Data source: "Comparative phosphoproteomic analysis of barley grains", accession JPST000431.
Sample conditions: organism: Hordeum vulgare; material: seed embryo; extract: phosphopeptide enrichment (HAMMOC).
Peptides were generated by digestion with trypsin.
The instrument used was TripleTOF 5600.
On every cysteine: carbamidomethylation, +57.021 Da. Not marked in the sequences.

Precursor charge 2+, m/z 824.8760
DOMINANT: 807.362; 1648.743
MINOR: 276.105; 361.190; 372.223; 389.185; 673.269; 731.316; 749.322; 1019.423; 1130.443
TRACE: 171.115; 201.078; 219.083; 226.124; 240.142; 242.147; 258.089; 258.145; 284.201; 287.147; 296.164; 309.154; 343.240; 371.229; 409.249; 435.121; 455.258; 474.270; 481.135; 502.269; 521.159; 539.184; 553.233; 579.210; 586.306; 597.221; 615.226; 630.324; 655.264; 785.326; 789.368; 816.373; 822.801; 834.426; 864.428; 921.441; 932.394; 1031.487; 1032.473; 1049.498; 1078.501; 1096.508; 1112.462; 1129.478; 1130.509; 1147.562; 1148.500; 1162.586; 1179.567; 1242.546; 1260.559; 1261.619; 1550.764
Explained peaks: parent = 1648.743 | a4 = 361.190 | y3 = 372.223 | b4 = 389.185 | b3 = 276.105 | y9-17 = 1130.443 | y8 = 1019.423 | y10 = 1260.559 | y7 = 932.394 | y8-98 = 921.441 | b3-18 = 258.089 | a5 = 474.270 | y2-17 = 258.145 | y5-98 = 586.306 | y4 = 553.233 | y6 = 785.326 | b6 = 630.324 | y4-98 = 455.258 | b5 = 502.269 | b11-98 = 1179.567 | internal SGLL = 371.229 | y9-98 = 1049.498 | y10-98 = 1162.586 | parent-17(2+) = 816.373 | y7-98 = 834.426 | b2 = 219.083 | y9-18 = 1129.478 | b8 = 864.428 | y10-18 = 1242.546 | b10-18 = 1078.501 | b10 = 1096.508
Suggested sequence: MSGLLQSFTMT[Phospho]PQK - very strong
Modifications: phosphorylation on T11; Formula: C68H114N17O24PS2; Share of listed intensity explained: 52%; Backbone bonds with an ion: 9 of 13; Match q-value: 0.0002; Precursor neutral mass: 1647.737 Da; Residues the ladder does not order: M1-S2, T9-M10, P12-K14